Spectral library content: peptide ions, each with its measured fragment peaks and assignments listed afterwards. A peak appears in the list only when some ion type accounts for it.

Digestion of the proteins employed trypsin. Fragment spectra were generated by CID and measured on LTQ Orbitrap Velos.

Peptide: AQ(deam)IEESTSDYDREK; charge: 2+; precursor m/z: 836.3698
1525.62[14] "b13"
1396.58[6] "b12"
1358.57[16] "y11"
1340.55[5] "y11-H2O"
1240.48[14] "b11"
1229.53[27] "y10"
1211.52[10] "y10-H2O"
1100.48[62] "y9"
1082.47[9] "y9-H2O"
1013.45[28] "y8"
995.44[6] "y8-H2O"
962.39[19] "b9"
944.38[10] "b9-H2O"
912.40[34] "y7"
894.39[6] "y7-H2O"
825.37[13] "y6"
807.36[10] "y6-H2O"
800.85[6] "y13(2+)"
742.33[6] "b7-H2O"
736.33[100] "y12(2+)"
727.32[14] "y12-H2O(2+)"
710.34[91] "y5"
692.34[8] "y5-H2O"
679.79[30] "y11(2+)"
670.78[12] "y11-H2O(2+)"
659.29[9] "b6"
615.27[17] "y10(2+)"
606.26[6] "y10-H2O(2+)"
572.25[13] "b5"
547.28[10] "y4"
443.21[9] "b4"
432.26[44] "y3"
372.18[8] "internal Q(deam)IE"
Reliability: 99%

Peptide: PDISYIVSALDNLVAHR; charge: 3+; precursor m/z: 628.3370
937.53[4] "y8"
893.48[43] "y16(2+)"
854.96[4] "b16(2+)"
835.97[91] "y15(2+)"
827.46[7] "y15-NH3(2+)"
826.97[4] "y15-H2O(2+)"
824.44[10] "y7"
788.42[7] "b7"
779.42[100] "y14(2+)"
770.92[7] "y14-NH3(2+)"
770.41[6] "b7-H2O"
735.91[47] "y13(2+)"
709.41[7] "y6"
689.35[10] "b6"
654.38[28] "y12(2+)"
597.83[23] "y11(2+)"
576.26[6] "b5"
558.26[6] "b5-H2O"
548.30[12] "y10(2+)"
504.78[5] "y9(2+)"
482.28[19] "y4"
469.26[4] "y8(2+)"
413.20[5] "b4"
395.19[6] "b4-H2O"
383.21[19] "y3"
355.21[6] "y6(2+)"
326.17[13] "b3"
312.18[5] "y2"
213.09[19] "b2"
Reliability: 99%